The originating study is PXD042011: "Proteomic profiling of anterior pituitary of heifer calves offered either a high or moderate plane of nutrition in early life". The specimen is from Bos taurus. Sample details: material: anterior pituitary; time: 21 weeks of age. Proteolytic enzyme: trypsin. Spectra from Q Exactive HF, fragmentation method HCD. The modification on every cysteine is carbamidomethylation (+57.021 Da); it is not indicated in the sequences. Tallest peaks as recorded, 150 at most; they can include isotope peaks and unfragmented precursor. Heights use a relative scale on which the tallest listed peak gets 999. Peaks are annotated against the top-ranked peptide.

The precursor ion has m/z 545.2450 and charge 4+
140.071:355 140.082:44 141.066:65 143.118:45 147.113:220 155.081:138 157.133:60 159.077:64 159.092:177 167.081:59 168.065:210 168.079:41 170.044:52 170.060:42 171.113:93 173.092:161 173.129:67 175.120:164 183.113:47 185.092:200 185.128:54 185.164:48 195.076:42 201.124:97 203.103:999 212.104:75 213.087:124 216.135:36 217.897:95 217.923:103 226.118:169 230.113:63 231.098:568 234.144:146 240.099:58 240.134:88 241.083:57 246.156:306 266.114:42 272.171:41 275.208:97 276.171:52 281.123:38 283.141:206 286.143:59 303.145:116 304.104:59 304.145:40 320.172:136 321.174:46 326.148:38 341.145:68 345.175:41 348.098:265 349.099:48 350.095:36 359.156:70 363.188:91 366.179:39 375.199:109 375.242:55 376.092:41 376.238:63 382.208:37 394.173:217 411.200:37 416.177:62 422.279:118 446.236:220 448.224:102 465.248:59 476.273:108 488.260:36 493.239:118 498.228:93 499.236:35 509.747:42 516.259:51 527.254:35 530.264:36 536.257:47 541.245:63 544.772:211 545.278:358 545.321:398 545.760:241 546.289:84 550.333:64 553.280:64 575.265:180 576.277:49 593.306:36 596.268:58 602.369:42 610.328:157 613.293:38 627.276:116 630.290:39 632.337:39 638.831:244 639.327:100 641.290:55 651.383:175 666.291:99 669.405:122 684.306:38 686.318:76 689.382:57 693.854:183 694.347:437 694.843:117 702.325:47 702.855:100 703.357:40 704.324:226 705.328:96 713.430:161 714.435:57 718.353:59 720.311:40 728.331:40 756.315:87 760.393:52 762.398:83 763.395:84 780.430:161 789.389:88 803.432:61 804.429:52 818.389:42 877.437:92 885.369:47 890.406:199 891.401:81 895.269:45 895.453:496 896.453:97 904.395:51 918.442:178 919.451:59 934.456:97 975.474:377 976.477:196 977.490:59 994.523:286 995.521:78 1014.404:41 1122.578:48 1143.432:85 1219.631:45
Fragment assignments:
175.12: y1 +R
246.16: y2 +A
375.20: y3 +E
446.24: y4 +A
704.32: y6 +EE
890.41: y7 +W
509.75: y8++ +K
230.11: b2 +QT
359.16: b3 +E
686.32: y6-H2O
630.29: y10-NH3++
212.10: b2-H2O
213.09: b2-NH3
341.15: b3-H2O
498.23: b4-NH3
627.28: b5-NH3
756.32: b6-NH3
885.37: b7-NH3
1014.40: b8-NH3
1143.43: b9-NH3
159.09: imm(W)
499.24: b4-NH3 13C
705.33: y6 13C
Potential peptides:
1) QTEREEEEEKWEEAEAR, 99%
Modified residues: none; Chemical formula: C89H136N26O38; Monoisotopic mass: 2176.9509 Da; Precursor mass error: +0.0 ppm; Backbone bonds with an ion: 9 of 16; Protein match: Chromogranin-A (CHGA, P05059); Position in protein: 221-237; Neutral mass: 2176.951 Da; Stretches of unproven order: Q1-T2, R4-E9
Likely also present: TEQGPQVDETQFKK/3 at m/z 545.61, with y1 147.11, b2 231.10, y2 275.21, b4 416.18, y3 422.28, y4 550.33, b6 641.29, y5 651.38, y6 780.43, y7 895.45, y8 994.52, y9 1122.58, y10 1219.63